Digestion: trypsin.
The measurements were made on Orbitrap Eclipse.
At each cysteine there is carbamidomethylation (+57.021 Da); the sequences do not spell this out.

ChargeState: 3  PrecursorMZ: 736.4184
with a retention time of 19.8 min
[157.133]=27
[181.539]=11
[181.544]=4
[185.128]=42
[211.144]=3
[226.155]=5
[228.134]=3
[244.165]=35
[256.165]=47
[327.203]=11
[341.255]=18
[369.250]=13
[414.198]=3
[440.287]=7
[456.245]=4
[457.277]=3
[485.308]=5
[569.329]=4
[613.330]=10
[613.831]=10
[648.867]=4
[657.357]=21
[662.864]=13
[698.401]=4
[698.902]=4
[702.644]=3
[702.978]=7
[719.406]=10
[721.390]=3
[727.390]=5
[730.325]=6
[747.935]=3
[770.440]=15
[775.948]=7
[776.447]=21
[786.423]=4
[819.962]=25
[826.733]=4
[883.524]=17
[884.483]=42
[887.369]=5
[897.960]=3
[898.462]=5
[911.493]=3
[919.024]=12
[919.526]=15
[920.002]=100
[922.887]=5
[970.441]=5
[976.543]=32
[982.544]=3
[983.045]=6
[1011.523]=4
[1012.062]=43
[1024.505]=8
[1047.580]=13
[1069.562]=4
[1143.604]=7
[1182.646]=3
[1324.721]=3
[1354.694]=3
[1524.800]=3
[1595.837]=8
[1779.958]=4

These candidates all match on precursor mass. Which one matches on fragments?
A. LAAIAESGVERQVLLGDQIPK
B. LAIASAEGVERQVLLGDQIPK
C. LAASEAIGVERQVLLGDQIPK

LAAIAESGVERQVLLGDQIPK, candidate A. Number of matched b and y ions: 25 for A, 19 for B and 19 for C.

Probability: 99%
What each peak is:
mz,ion
244.165,y(2)
485.308,y(4)
657.357,y(6)
770.440,y(7)
883.524,y(8)
698.401,y(12)^2+
747.935,y(13)^2+
776.447,y(14)^2+
819.962,y(15)^2+
884.483,y(16)^2+
920.002,y(17)^2+
976.543,y(18)^2+
1012.062,y(19)^2+
1047.580,y(20)^2+
185.128,b(2)
256.165,b(3)
369.250,b(4)
440.287,b(5)
569.329,b(6)
613.330,b(12)^2+
1324.721,b(13)
662.864,b(13)^2+
719.406,b(14)^2+
775.948,b(15)^2+
982.544,b(19)^2+
226.155,y(2)-H2O
911.493,y(17)-NH3^2+
157.133,a(2)
341.255,a(4)
211.144,int. IP
228.134,int. QV
327.203,int. AAIA
414.198,int. LGDQ
613.831,b(12)^2+ iso1
698.902,y(12)^2+ iso1
983.045,b(19)^2+ iso1